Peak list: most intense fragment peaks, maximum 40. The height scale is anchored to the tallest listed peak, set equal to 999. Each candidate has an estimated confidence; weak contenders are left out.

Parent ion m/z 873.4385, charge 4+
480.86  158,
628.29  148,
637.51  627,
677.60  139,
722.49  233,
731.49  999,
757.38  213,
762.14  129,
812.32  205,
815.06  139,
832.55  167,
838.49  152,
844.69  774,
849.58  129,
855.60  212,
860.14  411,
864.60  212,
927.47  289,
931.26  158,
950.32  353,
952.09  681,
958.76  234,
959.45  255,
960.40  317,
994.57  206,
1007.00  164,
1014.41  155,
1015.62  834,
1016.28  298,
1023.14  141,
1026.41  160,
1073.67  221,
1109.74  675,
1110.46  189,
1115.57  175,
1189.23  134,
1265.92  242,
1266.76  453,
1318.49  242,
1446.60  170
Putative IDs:
* [Gln->pyro-Glu]-QGLLDKHGKPTDSTPATWKQEYVDYSESAKK | 99%
Elemental formula: C155H236N40O52 | Error: +5.6 ppm | Share of listed intensity explained: 68% | From protein: H/ACA ribonucleoprotein complex subunit DKC1 (DKC1, O60832) | Position in protein: 395-425 | Species: Homo sapiens | Measured neutral mass: 3489.725 Da | Order not fixed by the main ion series: Q1-D5, H7-G8, P10-D12, S13-T14, P15-A16, T17-W18, E21-Y22, Y25-K30
What each peak is:
ion	m/z
b9^2+	480.86
b12^2+	637.51
y17^3+	677.60
b14^2+	731.49
b7-H2O	757.38
y7	812.32
b8	832.55
y22^3+	844.69
b23^3+	855.60
y8	927.47
y15^2+	931.26
y25^3+	952.09
b18^2+	959.45
b9	960.40
y26^3+	994.57
y17^2+	1015.62
b19^2+	1023.14
y9	1026.41
y19^2+	1109.74
b30^3+	1115.57
y22^2+	1265.92
y11	1318.49
y12	1446.60

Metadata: The sample material stems from Homo sapiens. Conditions of this sample: material: cultured cells; health: colorectal cancer; mixed cell lines: SW480 (non-metastatic) and SW620 (metastatic). The protein sample was treated with trypsin for digestion. Spectrometer: LTQ Orbitrap Velos. Low-resolution MS/MS; allow 0.5 m/z on fragment masses.